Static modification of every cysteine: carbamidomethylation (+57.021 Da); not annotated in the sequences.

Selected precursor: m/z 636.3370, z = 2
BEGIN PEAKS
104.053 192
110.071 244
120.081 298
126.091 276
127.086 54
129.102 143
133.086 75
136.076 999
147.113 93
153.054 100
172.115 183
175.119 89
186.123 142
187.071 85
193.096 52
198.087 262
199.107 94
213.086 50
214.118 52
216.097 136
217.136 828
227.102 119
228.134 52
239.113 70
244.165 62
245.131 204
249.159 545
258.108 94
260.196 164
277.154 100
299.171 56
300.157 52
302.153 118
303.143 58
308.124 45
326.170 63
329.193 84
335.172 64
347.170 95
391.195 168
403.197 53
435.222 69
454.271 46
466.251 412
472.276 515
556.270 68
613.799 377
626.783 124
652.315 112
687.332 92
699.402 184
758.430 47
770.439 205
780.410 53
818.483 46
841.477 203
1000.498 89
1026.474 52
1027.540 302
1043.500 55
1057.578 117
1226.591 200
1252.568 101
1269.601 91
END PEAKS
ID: MLGEAAGK(+42.01)PDLK (0.99)
Formula: C55H94N14O18S | Precursor error: +0.3 ppm | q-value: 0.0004 | From protein: Zinc-dependent metalloprotease (SCO5199, Q9FCI9) | Location: 452-463 | Protein's organism: Streptomyces coelicolor | Residues whose order the peaks leave open: M1-L2, G7-K8, P9-D10
Explained peaks:
BEGIN PEAKS
104.053 192 (imm. M)
110.071 244 (none)
120.081 298 (none)
126.091 276 (imm. K(ac)-17)
127.086 54 (none)
129.102 143 (y1-18)
133.086 75 (none)
136.076 999 (none)
147.113 93 (y1)
153.054 100 (none)
172.115 183 (none)
175.119 89 (none)
186.123 142 (none)
187.071 85 (none)
193.096 52 (none)
198.087 262 (none)
199.107 94 (none)
213.086 50 (none)
214.118 52 (none)
216.097 136 (none)
217.136 828 (a2)
227.102 119 (none)
228.134 52 (none)
239.113 70 (none)
244.165 62 (none)
245.131 204 (b2)
249.159 545 (none)
258.108 94 (int GEA)
260.196 164 (y2)
277.154 100 (none)
299.171 56 (int AGK(+42.01))
300.157 52 (int LGE)
302.153 118 (b3)
303.143 58 (none)
308.124 45 (none)
326.170 63 (int PDL)
329.193 84 (none)
335.172 64 (none)
347.170 95 (none)
391.195 168 (none)
403.197 53 (none)
435.222 69 (none)
454.271 46 (none)
466.251 412 (none)
472.276 515 (y4)
556.270 68 (none)
613.799 377 (none)
626.783 124 (none)
652.315 112 (none)
687.332 92 (none)
699.402 184 (y6)
758.430 47 (none)
770.439 205 (y7)
780.410 53 (none)
818.483 46 (none)
841.477 203 (y8)
1000.498 89 (none)
1026.474 52 (none)
1027.540 302 (y10)
1043.500 55 (none)
1057.578 117 (none)
1226.591 200 (none)
1252.568 101 (none)
1269.601 91 (none)
END PEAKS

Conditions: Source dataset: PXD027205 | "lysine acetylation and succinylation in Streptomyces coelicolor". The sample comes from Streptomyces coelicolor. Conditions of this sample: strain: M145; material: mycelium cells; medium: TSB with 50 mM glucose; time: log phase, 2 days. Protease used: trypsin. MS instrument: Q Exactive HF-X | fragmentation: HCD.